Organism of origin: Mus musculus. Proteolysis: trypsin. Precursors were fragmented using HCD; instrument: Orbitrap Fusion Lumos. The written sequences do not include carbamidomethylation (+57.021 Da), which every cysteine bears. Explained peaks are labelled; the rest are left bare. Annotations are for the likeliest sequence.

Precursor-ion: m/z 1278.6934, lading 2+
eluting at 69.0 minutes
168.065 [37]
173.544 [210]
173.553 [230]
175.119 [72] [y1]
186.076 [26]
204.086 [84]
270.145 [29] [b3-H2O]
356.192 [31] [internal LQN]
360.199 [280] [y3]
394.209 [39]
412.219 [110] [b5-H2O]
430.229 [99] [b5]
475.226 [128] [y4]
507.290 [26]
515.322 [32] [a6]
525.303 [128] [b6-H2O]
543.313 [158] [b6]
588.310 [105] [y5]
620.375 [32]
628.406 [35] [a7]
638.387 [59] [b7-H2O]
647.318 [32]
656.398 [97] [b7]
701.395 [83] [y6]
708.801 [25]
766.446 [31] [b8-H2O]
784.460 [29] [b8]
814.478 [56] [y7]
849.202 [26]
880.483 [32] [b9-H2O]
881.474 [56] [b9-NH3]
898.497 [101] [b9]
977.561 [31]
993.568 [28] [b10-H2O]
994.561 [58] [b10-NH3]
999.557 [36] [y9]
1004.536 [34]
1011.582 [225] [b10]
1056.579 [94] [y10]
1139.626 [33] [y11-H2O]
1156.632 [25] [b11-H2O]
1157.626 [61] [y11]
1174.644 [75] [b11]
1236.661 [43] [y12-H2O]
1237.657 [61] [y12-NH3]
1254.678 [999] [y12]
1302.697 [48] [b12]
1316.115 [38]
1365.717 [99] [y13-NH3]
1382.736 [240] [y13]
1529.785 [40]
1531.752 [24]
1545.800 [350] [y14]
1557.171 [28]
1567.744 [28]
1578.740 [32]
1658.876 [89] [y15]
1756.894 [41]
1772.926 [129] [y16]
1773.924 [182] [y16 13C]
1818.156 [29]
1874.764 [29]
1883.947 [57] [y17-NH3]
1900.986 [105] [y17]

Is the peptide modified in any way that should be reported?
No.

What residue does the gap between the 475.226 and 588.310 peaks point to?
That is a gap of 113.084, so it matches leucine or isoleucine (L/I) (residue mass 113.084).

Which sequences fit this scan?
STVAALLQNLYQPTGGQLLLDGQR
Confidence: very high
Runners-up: none in contention

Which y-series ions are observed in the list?
y1, y3, y4, y5, y6, y7, y9, y10, y11, y12, y13, y14, y15, y16 and y17.

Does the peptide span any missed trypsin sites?
None present.

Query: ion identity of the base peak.
The ion observed at m/z 1254.678 is y12. It represents the last 12 residues (PTGGQLLLDGQR), charge 1+.